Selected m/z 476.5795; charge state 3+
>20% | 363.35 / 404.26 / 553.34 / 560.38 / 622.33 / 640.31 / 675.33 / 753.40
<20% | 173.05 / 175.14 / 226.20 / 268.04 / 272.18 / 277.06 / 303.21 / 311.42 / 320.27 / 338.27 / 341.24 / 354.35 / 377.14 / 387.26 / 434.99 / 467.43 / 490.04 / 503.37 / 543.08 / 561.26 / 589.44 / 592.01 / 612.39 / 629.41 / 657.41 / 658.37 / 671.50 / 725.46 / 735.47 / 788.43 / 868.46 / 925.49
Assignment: SPRPDSLN(+0.98)GVTQR (99%)
Error: +0.2 ppm; Explained intensity: 81%; Bonds covered: 9 of 12; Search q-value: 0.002; Precursor neutral mass: 1426.717 Da
Peak annotations:
ion	m/z
y1	175.14
y2	303.21
y3	404.26
y4	503.37
y5	560.38
y6	675.33
y6^2	338.27
y7	788.43
b3	341.24
b5	553.34
b6	640.31
b7	753.40
b7^2	377.14
b8	868.46
b8^2	434.99
b9	925.49
y3-NH3	387.26
y6-H2O	657.41
b7-H2O	735.47
a7	725.46
y11^2 or b6-H2O	622.33
y5 iso1	561.26

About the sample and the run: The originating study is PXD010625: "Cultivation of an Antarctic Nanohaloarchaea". The protease used was trypsin. Mass spectrometer: Orbitrap Fusion Lumos. MS2 resolution: low (0.5 m/z tolerance).